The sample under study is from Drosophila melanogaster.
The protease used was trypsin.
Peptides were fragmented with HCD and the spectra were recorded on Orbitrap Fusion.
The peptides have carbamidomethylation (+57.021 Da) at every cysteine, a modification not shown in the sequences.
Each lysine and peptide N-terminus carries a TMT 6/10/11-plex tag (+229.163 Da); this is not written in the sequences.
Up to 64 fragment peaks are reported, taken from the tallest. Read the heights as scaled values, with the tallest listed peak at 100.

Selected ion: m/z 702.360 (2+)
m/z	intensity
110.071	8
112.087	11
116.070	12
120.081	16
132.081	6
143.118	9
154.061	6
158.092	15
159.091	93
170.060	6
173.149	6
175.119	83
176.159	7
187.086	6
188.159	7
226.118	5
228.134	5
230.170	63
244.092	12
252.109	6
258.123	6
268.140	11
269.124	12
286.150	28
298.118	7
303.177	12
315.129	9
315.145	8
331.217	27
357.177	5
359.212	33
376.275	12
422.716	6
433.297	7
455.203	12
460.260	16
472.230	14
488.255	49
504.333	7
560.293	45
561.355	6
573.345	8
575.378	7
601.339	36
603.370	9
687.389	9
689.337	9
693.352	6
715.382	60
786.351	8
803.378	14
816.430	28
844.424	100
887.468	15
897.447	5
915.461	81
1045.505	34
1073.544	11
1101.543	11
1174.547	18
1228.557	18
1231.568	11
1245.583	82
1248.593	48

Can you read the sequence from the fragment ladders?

The neutral mass of the precursor (m/z 702.360, 2+) is 1402.705 Da.

The y ions, taken from the C-terminus, build up from water plus a proton (19.018):
y1 175.119: +156.101 = R
y2 303.177: +128.058 = Q
y4 560.293: +257.116 = maybe A + W, or E + Q; order not shown
y5 689.337: +129.044 = E
y6 803.378: +114.041 = N
y8 1045.505: +242.127 = maybe E + L/I; order not shown
Interval from the last y ion to the full peptide (MH+): 358.21 = E with the terminal +229.16

We read the b series from the N-terminus, starting from a proton (1.007):
b1 359.212: +358.205 = E with the terminal +229.16
b2 488.255: +129.043 = E
b3 601.339: +113.084 = L/I
b4 715.382: +114.043 = N
b5 844.424: +129.042 = E
b6 915.461: +71.037 = A
b7 1101.543: +186.082 = W
Going from the last b ion to the whole peptide (MH+ minus water): 284.16 = maybe Q + R; order not shown

With a calculated mass of 1402.704 Da, EELNEAWQR is the matched peptide. Caveat: nothing in these steps tells L from I.

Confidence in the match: 99%
Ion assignments: 112.087 imm. R-17; 158.092 y1-17; 159.091 imm. W; 175.119 y1; 228.134 internal-LN; 230.170 tag ion; 244.092 internal-NE; 258.123 internal-AW; 286.150 y2-17; 303.177 y2; 315.129 internal-NEA; 315.145 internal-WQ; 331.217 a1; 357.177 internal-ELN; 359.212 b1; 460.260 a2; 472.230 y3-17; 488.255 b2; 560.293 y4; 573.345 a3; 601.339 b3; 687.389 a4; 689.337 y5; 693.352 parent-18^2; 715.382 b4; 786.351 y6-17; 803.378 y6; 816.430 a5; 844.424 b5; 887.468 a6; 897.447 b6-18; 915.461 b6; 1045.505 y8; 1073.544 a7; 1101.543 b7